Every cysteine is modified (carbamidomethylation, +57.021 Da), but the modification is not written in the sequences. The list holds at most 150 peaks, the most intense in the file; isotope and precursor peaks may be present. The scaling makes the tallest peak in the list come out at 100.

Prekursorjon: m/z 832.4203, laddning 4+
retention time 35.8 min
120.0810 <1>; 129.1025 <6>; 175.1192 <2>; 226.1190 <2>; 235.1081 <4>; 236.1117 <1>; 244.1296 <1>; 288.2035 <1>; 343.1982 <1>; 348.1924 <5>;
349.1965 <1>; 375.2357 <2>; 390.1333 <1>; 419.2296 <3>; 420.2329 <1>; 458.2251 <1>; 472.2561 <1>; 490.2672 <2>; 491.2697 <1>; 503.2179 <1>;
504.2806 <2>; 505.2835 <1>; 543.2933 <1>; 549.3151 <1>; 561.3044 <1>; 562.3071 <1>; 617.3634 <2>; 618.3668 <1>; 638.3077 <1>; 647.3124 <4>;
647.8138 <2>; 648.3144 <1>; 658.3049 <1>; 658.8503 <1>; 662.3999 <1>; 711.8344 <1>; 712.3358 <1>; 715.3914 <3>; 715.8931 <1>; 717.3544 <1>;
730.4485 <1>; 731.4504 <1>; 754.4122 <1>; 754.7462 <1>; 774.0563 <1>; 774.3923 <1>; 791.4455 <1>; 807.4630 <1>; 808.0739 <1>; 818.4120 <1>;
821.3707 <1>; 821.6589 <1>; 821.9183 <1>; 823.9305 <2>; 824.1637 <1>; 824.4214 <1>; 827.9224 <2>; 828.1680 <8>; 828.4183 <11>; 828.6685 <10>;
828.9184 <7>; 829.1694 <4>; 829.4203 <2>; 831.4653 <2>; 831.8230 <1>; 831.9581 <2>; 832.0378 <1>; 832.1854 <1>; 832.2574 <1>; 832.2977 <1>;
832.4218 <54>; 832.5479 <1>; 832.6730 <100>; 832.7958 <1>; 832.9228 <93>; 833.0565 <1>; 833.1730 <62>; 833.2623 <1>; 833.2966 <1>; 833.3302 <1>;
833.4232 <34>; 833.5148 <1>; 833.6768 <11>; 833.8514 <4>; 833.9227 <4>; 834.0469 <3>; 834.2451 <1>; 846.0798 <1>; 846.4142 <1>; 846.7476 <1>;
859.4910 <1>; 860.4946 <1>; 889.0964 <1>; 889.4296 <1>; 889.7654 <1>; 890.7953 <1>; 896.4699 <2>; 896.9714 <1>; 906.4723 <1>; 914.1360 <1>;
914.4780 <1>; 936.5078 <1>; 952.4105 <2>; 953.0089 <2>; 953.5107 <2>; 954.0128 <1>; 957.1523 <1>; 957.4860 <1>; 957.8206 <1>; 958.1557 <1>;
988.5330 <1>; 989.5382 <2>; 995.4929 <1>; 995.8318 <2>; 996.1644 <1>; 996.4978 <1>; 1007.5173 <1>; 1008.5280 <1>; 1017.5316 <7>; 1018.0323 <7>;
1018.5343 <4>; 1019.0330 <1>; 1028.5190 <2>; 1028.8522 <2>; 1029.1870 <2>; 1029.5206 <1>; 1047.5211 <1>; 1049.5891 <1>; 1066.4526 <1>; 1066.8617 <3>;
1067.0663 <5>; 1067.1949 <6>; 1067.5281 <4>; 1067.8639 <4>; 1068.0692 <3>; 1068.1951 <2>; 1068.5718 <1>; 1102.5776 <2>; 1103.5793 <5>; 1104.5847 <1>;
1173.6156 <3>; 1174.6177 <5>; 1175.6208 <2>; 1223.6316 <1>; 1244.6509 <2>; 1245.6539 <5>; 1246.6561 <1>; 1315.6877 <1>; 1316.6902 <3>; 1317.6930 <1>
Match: KDVDEAYMNKVELESRLEGLTDEINFLR (secure, 99%)
Mods: none
Molecular formula: C144H232N38O50S
Calculated mass: 3325.6500 Da
Error: +0.6 ppm
Source protein: Keratin, type II cytoskeletal 8 (KRT8, P05787)
Position in protein: 198-225
Species: Homo sapiens
Fragment assignments: 120.0810 imm(F), 175.1192 y1, 226.1190 b2-H2O, 235.1081 int(AY), 236.1117 int(AY) isotope, 244.1296 b2, 288.2035 y2, 343.1982 b3, 458.2251 b4, 549.3151 y4, 638.3077 b11-H2O++, 647.3124 b11++, 647.8138 b11++ isotope, 648.3144 b11++ 2nd isotope, 658.3049 b6, 662.3999 y5, 711.8344 b12++, 712.3358 b12++ isotope, 717.3544 b18+++, 754.4122 y19+++, 754.7462 y19+++ isotope, 774.0563 b20+++, 774.3923 b20+++ isotope, 791.4455 y6, 821.3707 b7, 827.9224 precursor-H2O++++, 828.1680 precursor-NH3++++, 828.4183 precursor-NH3++++ isotope, 828.6685 precursor-NH3++++ 2nd isotope, 828.9184 precursor-NH3++++ 3rd isotope, 832.4218 precursor++++, 832.6730 precursor++++ isotope, 832.9228 precursor++++ 2nd isotope, 833.1730 precursor++++ 3rd isotope, 846.0798 b22+++, 846.4142 b22+++ isotope, 846.7476 b22+++ 2nd isotope, 889.0964 b23+++, 889.4296 b23+++ isotope, 889.7654 b23+++ 2nd isotope, 896.4699 y15++, 896.9714 y15++ isotope, 906.4723 y7, 914.1360 y23+++, 914.4780 y23+++ isotope, 952.4105 b8, 953.0089 y16++, 953.5107 y16++ isotope, 954.0128 y16++ 2nd isotope, 957.1523 y24+++, 957.4860 y24+++ isotope, 957.8206 y24+++ 2nd isotope, 958.1557 y24+++ 3rd isotope, 995.4929 y25+++, 995.8318 y25+++ isotope, 996.1644 y25+++ 2nd isotope, 996.4978 y25+++ 3rd isotope, 1007.5173 y8, 1008.5280 y17-H2O++, 1017.5316 y17++, 1018.0323 y17++ isotope, 1018.5343 y17++ 2nd isotope, 1019.0330 y17++ 3rd isotope, 1028.5190 y26+++, 1028.8522 y26+++ isotope, 1029.1870 y26+++ 2nd isotope, 1029.5206 y26+++ 3rd isotope, 1066.4526 b9, 1066.8617 y27+++, 1067.0663 y18++, 1067.1949 y27+++ isotope, 1067.5281 y27+++ 2nd isotope, 1067.8639 y27+++ 3rd isotope, 1103.5793 y9-NH3, 1104.5847 y9-NH3 isotope, 1244.6509 y21-H2O++

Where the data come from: Sample organism: Homo sapiens. Experimental condition: clinical group: histologically normal; time: fetal; material: ovary; extract: basic reversed-phase peptide fractionation; method: basic reversed-phase fractionation, LTQ Orbitrap Velos; fraction: 22. enzyme=trypsin. Ions fragmented via HCD.